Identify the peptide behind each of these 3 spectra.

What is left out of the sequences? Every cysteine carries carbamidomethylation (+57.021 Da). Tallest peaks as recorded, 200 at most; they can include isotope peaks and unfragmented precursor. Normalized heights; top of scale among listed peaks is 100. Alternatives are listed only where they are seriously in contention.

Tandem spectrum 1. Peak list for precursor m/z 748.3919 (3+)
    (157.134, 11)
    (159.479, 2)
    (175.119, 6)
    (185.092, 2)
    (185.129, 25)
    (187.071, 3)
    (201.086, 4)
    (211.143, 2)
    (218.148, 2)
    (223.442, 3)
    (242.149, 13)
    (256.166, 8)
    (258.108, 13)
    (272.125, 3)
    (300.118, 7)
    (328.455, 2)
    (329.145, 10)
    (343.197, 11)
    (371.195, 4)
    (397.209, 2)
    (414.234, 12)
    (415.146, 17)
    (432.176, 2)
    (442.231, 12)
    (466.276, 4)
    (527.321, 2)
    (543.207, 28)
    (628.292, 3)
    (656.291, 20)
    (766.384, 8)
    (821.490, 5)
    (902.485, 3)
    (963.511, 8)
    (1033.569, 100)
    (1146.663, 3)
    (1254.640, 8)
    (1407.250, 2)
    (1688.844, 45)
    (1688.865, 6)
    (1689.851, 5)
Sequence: IAAEGIPSDDQIPDELIKYR
Assignment confidence: 90%
Chemical formula: C99H159N25O34
Intensity explained: 85%
Identified fragments: a2 (157.134), y1 (175.119), internal-PS (185.092), b2 (185.129), internal-EG (187.071), internal-AE (201.086), internal-IP (211.143), internal-QI (242.149), b3 (256.166), internal-AEG (258.108), internal-AAE (272.125), internal-PSD (300.118), internal-AAEG (329.145), internal-AEGI (371.195), internal-EGIP (397.209), a5 (414.234), internal-PSDD (415.146), b5 (442.231), y3 (466.276), internal-PSDDQ (543.207), internal-PSDDQI (656.291), y6 (821.490), y8 (1033.569), y9 (1146.663), y14 (1688.844), y14 isotope (1689.851)

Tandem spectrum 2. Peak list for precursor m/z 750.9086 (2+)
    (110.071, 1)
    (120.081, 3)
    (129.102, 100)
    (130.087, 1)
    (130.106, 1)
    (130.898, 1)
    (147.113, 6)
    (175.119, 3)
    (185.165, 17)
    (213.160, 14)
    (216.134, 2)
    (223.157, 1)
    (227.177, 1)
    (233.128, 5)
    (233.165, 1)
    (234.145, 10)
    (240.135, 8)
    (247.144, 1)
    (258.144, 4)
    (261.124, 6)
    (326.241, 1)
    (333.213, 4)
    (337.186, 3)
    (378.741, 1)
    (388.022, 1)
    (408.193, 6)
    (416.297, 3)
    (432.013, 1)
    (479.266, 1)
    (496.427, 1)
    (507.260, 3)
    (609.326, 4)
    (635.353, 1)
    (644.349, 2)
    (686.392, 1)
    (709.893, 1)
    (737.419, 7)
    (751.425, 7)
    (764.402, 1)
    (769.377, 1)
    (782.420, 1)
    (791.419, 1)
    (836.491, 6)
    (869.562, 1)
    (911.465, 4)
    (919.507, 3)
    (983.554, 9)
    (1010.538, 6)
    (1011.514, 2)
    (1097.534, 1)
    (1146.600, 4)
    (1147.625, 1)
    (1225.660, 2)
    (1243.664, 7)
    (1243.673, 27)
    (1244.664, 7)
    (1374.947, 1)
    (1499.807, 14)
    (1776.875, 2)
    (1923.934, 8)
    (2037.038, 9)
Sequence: [Acetyl]-SKPYFVKFEVSK
Assignment confidence: 99%
Chemical formula: C73H109N15O19
Intensity explained: 60%
Identified fragments: imm. F (120.081), y1-H2O (129.102), y1-NH3 (130.087), y1-H2O isotope (130.106), y1 (147.113), y2-H2O (216.134), y2 (234.145), b2-H2O (240.135), b2 (258.144), y3 (333.213), b3-H2O (337.186), internal-PYF (408.193), internal-PYFV (507.260), y5 (609.326), internal-PYFVK (635.353), y11 2+ (686.392), y6 (737.419), b6 (764.402), internal-PYFVKF (782.420), y7 (836.491), y8 (983.554), y10-H2O (1225.660), y10 (1243.673)

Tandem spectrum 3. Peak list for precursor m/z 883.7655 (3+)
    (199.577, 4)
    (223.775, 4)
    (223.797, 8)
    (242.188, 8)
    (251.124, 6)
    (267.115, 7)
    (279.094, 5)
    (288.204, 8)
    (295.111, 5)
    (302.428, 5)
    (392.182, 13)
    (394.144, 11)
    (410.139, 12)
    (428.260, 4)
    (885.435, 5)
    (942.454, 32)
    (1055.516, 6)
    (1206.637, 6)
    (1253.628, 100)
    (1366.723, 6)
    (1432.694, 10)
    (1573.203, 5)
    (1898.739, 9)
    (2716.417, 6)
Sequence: M[Oxidation]FDMWSEVLKLPTIGPMYAFTR
Assignment confidence: 85%
Could also be: another sequence or form (15%)
Chemical formula: C123H185N27O32S3
Intensity explained: 65%
Identified fragments: internal-LK (242.188), a2 (267.115), b2 (295.111), internal-FDM (394.144), b3 (410.139), y7 (885.435), y8 (942.454), y11 (1253.628), y12 (1366.723)

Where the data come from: Organism(s): Nitrososphaera viennensis EN76. The protein sample was treated with trypsin for digestion. MS instrument: Q Exactive Plus. These are deconvoluted peaks, so an ion of higher charge, the precursor included, can appear at its 1+ m/z.